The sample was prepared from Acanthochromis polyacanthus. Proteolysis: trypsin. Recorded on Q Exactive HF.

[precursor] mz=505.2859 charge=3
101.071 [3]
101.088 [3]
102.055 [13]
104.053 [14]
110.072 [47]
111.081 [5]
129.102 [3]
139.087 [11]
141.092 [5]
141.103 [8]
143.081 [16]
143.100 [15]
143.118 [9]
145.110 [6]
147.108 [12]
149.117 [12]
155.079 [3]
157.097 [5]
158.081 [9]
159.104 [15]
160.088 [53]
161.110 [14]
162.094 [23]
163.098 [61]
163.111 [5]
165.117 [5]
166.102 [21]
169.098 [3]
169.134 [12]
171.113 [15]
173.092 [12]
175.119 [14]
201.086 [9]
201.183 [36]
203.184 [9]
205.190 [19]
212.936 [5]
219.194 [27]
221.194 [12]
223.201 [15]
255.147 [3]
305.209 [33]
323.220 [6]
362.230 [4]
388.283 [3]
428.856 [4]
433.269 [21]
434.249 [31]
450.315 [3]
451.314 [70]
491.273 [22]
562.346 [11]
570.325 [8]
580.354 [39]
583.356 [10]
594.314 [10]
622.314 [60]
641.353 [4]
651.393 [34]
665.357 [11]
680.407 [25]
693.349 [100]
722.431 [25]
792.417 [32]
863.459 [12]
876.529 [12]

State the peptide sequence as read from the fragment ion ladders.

Converting the precursor at m/z 505.2859 (3+) to neutral mass gives 1512.836 Da.

y series, C-terminal residue first, counted from water plus a proton (19.018):
y1 451.314: +432.296 = K(+304.21)
y2 580.354: +129.040 = E
y3 651.393: +71.039 = A
y4 722.431: +71.038 = A
MH+ exceeds the last y ion by 791.41, corresponding to a stretch of undetermined residues

b series, N-terminal residue first, counted from a proton (1.007):
b1 434.249: +433.242 = E with the terminal +304.21
b2 491.273: +57.024 = G
b3 622.314: +131.041 = M
b4 693.349: +71.035 = A
b5 792.417: +99.068 = V
b6 863.459: +71.042 = A
Taking water and the last b ion from MH+ leaves 632.37 = a stretch of undetermined residues

Assigned peptide [iTRAQ8plex]-EGMAVAAEK[iTRAQ8plex], theoretical mass 1512.843 Da.

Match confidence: 99%
Matched peaks: b4 at 693.349, y1 at 451.314, b3 at 622.314, y2 at 580.354, y3 at 651.393, whole tag at 305.209, b5 at 792.417, b1 at 434.249, y4 at 722.431, b2 at 491.273, imm M at 104.053, imm E at 102.055, b6 at 863.459, y2-H2O at 562.346, a4 at 665.357, a3 at 594.314